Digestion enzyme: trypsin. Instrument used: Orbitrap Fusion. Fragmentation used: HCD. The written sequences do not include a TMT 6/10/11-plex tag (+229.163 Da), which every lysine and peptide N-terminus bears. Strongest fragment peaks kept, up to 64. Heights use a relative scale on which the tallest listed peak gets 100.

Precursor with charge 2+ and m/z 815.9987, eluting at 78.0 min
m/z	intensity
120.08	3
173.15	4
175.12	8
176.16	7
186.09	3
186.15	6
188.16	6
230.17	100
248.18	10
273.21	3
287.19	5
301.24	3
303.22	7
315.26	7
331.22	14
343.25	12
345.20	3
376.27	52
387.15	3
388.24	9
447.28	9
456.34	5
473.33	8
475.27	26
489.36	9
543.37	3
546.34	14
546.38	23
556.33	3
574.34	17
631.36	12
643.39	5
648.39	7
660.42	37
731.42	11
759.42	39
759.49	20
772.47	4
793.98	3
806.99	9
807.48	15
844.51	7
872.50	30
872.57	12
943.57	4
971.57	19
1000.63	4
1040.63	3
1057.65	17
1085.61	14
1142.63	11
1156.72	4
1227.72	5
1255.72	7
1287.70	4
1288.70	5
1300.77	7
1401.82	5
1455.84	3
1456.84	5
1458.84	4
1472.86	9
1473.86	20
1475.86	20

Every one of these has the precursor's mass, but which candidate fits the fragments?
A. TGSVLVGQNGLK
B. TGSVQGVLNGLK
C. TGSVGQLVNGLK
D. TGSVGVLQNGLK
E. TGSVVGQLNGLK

Candidate C.

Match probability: 99%
What each peak is: 376.27: y1 +K, 489.36: y2 +L, 546.38: y3 +G, 660.42: y4 +N, 759.49: y5 +V, 872.57: y6 +L, 1000.63: y7 +Q, 1057.65: y8 +G, 1156.72: y9 +V, 1300.77: y11 +GS, 331.22: b1 +T, 388.24: b2 +G, 475.27: b3 +S, 574.34: b4 +V, 631.36: b5 +G, 759.42: b6 +Q, 872.50: b7 +L, 971.57: b8 +V, 1085.61: b9 +N, 1142.63: b10 +G, 1255.72: b11 +L, 643.39: y4-NH3, 1040.63: y8-NH3, 556.33: b4-H2O, 303.22: a1, 447.28: a3, 546.34: a4, 731.42: a6, 844.51: a7, 943.57: a8, 1227.72: a11, 806.99: parent-H2O(2+), 807.48: parent-NH3(2+), 186.09: internal GQ, 230.17: cleaved tag